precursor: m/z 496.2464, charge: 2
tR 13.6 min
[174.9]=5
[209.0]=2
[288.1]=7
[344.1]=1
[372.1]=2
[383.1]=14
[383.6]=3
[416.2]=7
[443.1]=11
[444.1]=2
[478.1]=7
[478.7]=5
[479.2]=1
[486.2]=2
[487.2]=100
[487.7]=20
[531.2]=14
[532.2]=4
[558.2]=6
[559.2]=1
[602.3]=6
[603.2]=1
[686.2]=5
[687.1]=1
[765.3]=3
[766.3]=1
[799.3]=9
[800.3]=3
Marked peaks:
174.9,y(1)
209.0,b(2)-H2O
288.1,y(2)
372.1,b(3)-H2O
383.1,y(6)++
416.2,y(3)
443.1,b(4)-H2O
444.1,b(4)-H2O M+1
487.2,precursor-H2O++
531.2,y(4)
532.2,y(4) M+1
558.2,b(5)-H2O
602.3,y(5)
603.2,y(5) M+1
686.2,b(6)-H2O
765.3,y(6)
766.3,y(6) M+1
799.3,b(7)-H2O
What it could be:
#1 EPYADQLR	0.99
Mods: none | Precursor mass error: +1.2 ppm | Explained intensity: 81% | Cleavages seen: 6 of 7 | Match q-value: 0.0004 | Protein's organism: Homo sapiens | Observed mass: 990.478 Da | Peptide ends: one end was not made by the enzyme

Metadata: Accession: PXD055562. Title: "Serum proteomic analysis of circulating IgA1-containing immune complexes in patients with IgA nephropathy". Sample origin: Homo sapiens. Digestion enzyme: trypsin. Mass spectrometer: LTQ Orbitrap Velos. Fragments were measured at unit resolution, so match them within 0.5 m/z.